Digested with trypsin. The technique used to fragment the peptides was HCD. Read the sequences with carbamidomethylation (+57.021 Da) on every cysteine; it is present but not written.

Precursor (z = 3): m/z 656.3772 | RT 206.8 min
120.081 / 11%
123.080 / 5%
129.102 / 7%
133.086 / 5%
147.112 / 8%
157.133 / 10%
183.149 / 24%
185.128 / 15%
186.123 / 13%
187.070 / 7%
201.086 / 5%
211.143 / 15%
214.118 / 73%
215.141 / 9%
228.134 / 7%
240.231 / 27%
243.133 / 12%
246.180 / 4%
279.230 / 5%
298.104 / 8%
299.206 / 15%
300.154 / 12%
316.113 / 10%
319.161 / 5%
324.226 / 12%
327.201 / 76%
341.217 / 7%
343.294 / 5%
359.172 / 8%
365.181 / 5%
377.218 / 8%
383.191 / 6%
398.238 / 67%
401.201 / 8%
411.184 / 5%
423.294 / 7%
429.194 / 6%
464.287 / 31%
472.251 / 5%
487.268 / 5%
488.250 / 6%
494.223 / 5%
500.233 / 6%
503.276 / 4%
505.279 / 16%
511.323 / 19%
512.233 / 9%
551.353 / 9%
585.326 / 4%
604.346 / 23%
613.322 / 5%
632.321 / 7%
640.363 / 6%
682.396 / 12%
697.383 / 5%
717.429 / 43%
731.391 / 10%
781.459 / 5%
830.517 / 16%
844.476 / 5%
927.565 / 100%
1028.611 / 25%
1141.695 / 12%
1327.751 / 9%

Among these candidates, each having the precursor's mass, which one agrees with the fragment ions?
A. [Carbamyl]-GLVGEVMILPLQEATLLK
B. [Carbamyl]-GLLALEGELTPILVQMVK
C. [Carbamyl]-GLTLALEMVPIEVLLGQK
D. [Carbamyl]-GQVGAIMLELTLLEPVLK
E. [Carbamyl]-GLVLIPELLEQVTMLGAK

B fits best.

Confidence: high
Assigned peaks: y1 147.112, y2 246.180, y3 377.218, y4 505.279, y5 604.346, y6 717.429, y7 830.517, y8 927.565, y8^2+ 464.287, y9 1028.611, y10 1141.695, y12 1327.751, b2 214.118, b3 327.201, b4 398.238, b5 511.323, b6 640.363, b7 697.383, y1-18 129.102, y4-18 487.268, y4-17 488.250, a2 186.123, a3 299.206, internal LA-28 157.133, internal PI-28 183.149, internal LA 185.128, internal EG 187.070, internal PI 211.143, internal VQ 228.134, internal LE 243.133, internal EGE-18 298.104, internal LEG 300.154, internal EGE 316.113, internal PIL 324.226, internal LVQ 341.217, internal VQM 359.172, internal GELT 401.201, internal PILV 423.294, internal LEGE 429.194, internal PILVQ 551.353, internal PILVQM 682.396